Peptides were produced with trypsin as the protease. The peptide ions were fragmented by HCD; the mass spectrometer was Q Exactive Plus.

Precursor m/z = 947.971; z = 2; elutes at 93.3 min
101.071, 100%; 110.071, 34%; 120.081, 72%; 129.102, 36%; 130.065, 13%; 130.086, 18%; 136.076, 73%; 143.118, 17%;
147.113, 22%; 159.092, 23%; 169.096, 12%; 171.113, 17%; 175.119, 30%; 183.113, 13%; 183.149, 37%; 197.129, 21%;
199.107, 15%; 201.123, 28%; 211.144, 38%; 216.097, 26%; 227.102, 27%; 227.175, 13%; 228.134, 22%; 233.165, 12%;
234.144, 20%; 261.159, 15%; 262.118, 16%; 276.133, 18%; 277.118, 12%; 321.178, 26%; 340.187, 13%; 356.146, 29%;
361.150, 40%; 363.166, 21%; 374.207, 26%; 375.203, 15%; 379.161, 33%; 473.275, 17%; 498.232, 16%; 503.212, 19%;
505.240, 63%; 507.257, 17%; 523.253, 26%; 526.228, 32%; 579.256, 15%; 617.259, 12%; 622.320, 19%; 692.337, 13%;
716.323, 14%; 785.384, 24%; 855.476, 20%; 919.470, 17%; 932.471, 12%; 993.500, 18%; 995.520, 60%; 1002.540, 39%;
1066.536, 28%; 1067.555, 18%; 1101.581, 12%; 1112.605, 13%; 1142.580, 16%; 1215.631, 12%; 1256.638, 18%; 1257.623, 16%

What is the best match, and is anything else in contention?
IPEEFNVFNLIQEM(+15.99)R
Certainty: 0.99

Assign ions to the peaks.
101.071 is Imm-Q; 120.081 is Imm-F; 175.119 is y1; 183.149 is a2; 211.144 is b2; 340.187 is b3; 579.256 is y4; 692.337 is y5; 919.470 is y7; 1002.540 is y8-CH4SO; 1066.536 is y8

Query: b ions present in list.
b2 and b3.

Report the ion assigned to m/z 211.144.
That's b2 at m/z 211.144, in other words the first 2 residues (IP), charge 1+.

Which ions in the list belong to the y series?
y1, y4, y5, y7 and y8.